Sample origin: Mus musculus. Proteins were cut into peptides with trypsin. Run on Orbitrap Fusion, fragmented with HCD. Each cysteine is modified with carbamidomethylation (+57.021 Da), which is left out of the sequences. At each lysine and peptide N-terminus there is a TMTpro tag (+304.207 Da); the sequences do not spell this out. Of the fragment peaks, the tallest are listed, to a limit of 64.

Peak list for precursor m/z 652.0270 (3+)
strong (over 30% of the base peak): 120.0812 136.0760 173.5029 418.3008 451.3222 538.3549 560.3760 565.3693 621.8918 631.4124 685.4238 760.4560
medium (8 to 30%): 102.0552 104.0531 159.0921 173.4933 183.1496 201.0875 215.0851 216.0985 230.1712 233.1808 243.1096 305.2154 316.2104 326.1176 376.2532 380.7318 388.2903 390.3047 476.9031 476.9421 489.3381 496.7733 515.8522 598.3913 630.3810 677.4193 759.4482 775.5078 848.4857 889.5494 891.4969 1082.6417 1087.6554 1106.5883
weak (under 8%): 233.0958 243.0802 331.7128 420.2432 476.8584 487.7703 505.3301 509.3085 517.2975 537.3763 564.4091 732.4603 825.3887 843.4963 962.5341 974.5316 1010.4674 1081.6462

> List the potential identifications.
- ALAAEMTNYFSK (prob. 0.99)

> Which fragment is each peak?
451.32: y1; 538.35: y2; 685.42: y3; 848.49: y4; 962.53: y5; 376.25: b1; 489.34: b2; 560.38: b3; 631.41: b4; 760.46: b5; 891.50: b6; 1106.59: b8; 974.53: b7-H2O; 732.46: a5; 201.09: internal AE; 215.09: internal MT-H2O; 216.10: internal TN; 233.10: internal MT; 102.06: imm E; 104.05: imm M; 120.08: imm F; 136.08: imm Y; 305.22: intact tag

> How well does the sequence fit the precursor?
+3.3 ppm, based on a calculated m/z of 652.0248.

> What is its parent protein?
Activating signal cointegrator 1 complex subunit 3 (Ascc3, E9PZJ8), residues 542 to 553.